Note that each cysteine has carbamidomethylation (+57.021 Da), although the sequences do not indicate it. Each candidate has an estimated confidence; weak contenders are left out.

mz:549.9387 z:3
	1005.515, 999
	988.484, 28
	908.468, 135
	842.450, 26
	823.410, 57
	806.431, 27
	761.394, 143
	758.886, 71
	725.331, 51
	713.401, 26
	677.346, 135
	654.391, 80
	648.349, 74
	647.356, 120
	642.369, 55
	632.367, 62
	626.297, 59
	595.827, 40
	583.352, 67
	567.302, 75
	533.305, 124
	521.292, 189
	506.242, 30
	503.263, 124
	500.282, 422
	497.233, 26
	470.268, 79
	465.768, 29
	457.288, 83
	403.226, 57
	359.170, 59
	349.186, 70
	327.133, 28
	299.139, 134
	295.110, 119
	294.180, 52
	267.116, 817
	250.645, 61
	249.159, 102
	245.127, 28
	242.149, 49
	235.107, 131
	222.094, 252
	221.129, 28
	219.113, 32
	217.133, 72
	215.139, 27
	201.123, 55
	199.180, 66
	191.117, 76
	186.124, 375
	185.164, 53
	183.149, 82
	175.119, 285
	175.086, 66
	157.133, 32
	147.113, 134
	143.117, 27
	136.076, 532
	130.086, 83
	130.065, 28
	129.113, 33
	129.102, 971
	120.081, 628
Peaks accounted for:
y1 +R: 175.119
y3 +ID: 403.226
y4 +P: 500.282
y4²⁺: 250.645
y5 +F: 647.356
y6 +N: 761.394
y7 +F: 908.468
y8 +P: 1005.515
y8²⁺: 503.263
y9²⁺ +K: 567.302
y10²⁺ +G: 595.827
y11²⁺ +Y: 677.346
y12²⁺ +Y: 758.886
b2 +MY: 295.110
y8-NH3: 988.484
a2: 267.116
internal GK: 186.124
internal PF-CO: 217.133
internal PF: 245.127
internal YY-CO: 299.139
internal YY: 327.133
internal YGK: 349.186
internal PFN: 359.170
internal PFNF: 506.242
F immonium: 120.081
R immonium: 129.113
Y immonium: 136.076
Peptide: MYYGKPFNFPIDR
Assignment confidence: 99%
Could also be: none found
Mods: none; Elemental formula: C79H110N18O19S; Monoisotopic mass: 1646.7915 Da; Cleavages seen: 11 of 12; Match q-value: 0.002

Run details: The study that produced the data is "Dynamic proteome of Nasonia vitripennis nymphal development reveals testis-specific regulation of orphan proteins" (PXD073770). Sampled organism(s): Nasonia vitripennis. Digested with trypsin. The mass spectrometer was Q Exactive HF.